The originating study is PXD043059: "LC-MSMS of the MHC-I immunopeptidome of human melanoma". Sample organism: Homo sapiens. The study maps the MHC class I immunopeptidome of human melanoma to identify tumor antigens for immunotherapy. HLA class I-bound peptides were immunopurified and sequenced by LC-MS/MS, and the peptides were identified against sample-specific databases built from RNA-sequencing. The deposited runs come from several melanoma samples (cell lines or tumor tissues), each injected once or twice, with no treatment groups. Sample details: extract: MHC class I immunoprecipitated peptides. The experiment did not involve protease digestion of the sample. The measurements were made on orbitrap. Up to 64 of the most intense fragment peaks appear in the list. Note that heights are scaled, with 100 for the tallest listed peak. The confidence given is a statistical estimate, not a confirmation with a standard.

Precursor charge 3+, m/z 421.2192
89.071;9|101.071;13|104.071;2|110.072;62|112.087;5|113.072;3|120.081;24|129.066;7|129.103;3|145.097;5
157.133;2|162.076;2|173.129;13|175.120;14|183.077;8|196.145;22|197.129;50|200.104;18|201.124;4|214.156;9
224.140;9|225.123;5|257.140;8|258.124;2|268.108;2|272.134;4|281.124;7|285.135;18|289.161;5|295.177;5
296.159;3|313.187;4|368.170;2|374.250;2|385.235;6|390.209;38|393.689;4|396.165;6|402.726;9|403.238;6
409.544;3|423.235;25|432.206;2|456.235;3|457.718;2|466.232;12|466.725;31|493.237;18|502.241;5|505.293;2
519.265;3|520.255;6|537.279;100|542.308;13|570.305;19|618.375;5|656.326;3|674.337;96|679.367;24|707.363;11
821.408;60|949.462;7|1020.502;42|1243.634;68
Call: QLAQFHFTNR
Certainty: 0.99
PTMs: none | Formula: C57H84N18O15 | Calculated mass: 1260.6364 Da | Precursor error: -0.5 ppm | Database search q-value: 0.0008 | Source protein: Prostate tumor-overexpressed gene 1 protein (PTOV1, Q86YD1) | Residues: 161-170 | Residues whose order the peaks leave open: Q1-L2
Annotation: {"a1": 101.071, "immonium H": 110.072, "immonium R-NH3": 112.087, "immonium F": 120.081, "y1": 175.120, "internal AQ": 200.104, "a2": 214.156, "b2-H2O": 224.140, "b2-NH3": 225.123, "internal FH-CO": 257.140, "y2-NH3": 272.134, "internal FH": 285.135, "y2": 289.161, "b3-H2O": 295.177, "b3-NH3": 296.159, "b3": 313.187, "y3": 390.209, "b4-H2O": 423.235, "internal FHF": 432.206, "y7-H2O++": 466.232, "y7-NH3++": 466.725, "y8-NH3++": 502.241, "y4-H2O": 519.265, "y4-NH3": 520.255, "y4": 537.279, "b5-H2O": 570.305, "y5-H2O": 656.326, "y5": 674.337, "b6-H2O": 707.363, "y6": 821.408, "y7": 949.462, "y8": 1020.502}